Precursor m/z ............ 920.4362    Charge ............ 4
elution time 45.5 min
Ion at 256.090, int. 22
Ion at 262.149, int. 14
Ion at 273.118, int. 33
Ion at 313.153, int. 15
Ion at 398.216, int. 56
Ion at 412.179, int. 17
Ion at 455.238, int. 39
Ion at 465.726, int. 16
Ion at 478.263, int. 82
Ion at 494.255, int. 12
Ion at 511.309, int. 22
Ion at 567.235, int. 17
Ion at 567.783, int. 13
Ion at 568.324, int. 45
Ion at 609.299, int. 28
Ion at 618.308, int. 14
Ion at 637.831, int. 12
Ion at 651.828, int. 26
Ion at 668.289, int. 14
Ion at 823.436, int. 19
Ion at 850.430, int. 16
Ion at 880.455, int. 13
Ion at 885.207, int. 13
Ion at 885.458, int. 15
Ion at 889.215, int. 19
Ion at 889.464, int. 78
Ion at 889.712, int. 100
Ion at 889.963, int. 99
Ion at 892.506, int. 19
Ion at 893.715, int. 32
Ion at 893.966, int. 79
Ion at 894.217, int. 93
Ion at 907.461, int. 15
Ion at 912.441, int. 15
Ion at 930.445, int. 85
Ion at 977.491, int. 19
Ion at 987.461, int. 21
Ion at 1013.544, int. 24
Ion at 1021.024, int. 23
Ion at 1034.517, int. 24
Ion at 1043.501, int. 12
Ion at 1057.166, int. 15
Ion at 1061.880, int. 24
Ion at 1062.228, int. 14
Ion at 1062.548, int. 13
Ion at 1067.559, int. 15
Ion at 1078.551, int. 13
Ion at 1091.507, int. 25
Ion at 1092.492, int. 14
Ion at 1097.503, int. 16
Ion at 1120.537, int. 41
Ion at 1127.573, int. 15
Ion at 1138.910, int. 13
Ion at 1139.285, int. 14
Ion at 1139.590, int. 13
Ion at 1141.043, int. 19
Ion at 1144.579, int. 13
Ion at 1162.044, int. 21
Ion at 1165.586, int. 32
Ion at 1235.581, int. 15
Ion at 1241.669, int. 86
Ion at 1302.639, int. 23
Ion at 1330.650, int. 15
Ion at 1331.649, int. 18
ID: [Carbamidomethyl]-IFHLPPQEDTYVEVDLEHEWTIPSHMPFSK - 0.25 / IFH[Carbamidomethyl]LPPQEDTYVEVDLEHEWTIPSHMPFSK - 0.10
Too few site-determining ions to place the modification firmly.
Neutral mass: 3677.716 Da
Peak identities (top candidate):
398.216 int. FHL
455.238 b3
465.726 y8++
478.263 y4
567.235 int. PPQED
567.783 b9++
568.324 b4
609.299 y5
618.308 b10++
668.289 int. PPQEDT
912.441 y8-H2O
930.445 y8
977.491 b16++
1091.507 y18++
1127.573 y10-NH3
1141.043 y19++
1144.579 y10
1235.581 b10
1330.650 y11
1331.649 y11 iso1

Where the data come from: Organism: Homo sapiens. Recorded for this sample: strain: HepG2; material: cell lysate; genotype: stable expression of FLAG-tagged CAD; treatment: pull-down with bait FLAG-CAD; extract: anti-FLAG M2 affinity purification, on-bead tryptic digest. Proteolysis was carried out with trypsin. Peptides were fragmented with HCD and the spectra were recorded on Q Exactive.